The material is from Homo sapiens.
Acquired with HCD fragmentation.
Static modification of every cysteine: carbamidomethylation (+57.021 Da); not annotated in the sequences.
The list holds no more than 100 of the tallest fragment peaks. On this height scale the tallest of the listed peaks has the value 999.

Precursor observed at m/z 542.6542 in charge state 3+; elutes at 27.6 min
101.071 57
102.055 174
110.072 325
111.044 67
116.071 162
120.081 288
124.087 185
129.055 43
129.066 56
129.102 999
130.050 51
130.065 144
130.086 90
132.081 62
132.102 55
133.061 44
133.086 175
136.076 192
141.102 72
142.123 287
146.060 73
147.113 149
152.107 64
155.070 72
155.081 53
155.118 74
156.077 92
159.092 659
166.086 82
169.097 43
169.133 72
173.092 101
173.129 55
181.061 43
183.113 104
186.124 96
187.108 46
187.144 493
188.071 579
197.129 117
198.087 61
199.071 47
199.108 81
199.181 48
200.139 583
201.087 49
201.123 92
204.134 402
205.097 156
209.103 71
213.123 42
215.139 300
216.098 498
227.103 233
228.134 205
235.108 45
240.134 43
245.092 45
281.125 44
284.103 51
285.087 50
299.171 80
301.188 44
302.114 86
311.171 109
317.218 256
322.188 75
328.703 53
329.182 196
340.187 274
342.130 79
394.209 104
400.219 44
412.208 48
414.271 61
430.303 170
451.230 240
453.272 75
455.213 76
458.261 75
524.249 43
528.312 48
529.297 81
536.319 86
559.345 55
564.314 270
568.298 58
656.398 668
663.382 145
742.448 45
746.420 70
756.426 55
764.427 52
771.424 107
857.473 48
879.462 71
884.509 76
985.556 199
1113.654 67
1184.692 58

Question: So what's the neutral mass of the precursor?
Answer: 1624.941 Da, obtained as 3 × (m/z − 1.00728).

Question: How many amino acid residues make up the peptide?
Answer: 15 amino acid residues.

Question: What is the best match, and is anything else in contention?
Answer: ITNIAKTIDPELLGK [99%]

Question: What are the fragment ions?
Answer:
102.055: imm(E)
129.102: y1-H2O
130.086: y1-NH3
147.113: y1
186.124: y2-H2O
187.108: y2-NH3
187.144: a2
197.129: b2-H2O
204.134: y2
215.139: b2
299.171: internal NIA
301.188: a3
311.171: b3-H2O
317.218: y3
328.703: y6 2+
329.182: b3
340.187: internal PEL
342.130: internal DPE
400.219: internal TNIA
414.271: internal IAKT
430.303: y4
453.272: internal PELL
455.213: internal IDPE
458.261: internal KTID
559.345: y5
656.398: y6
742.448: b7
771.424: y7
884.509: y8
985.556: y9
1113.654: y10
1184.692: y11

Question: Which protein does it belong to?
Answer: N-acetylglucosamine-6-sulfatase (GNS, P15586), residues 488 to 502.

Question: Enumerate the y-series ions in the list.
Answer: y1, y2, y3, y4, y5, y6, y7, y8, y9, y10 and y11.

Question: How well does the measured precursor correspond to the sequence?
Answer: The m/z calculates to 542.6539, so the error is +0.5 ppm.

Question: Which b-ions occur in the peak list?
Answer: b2, b3 and b7.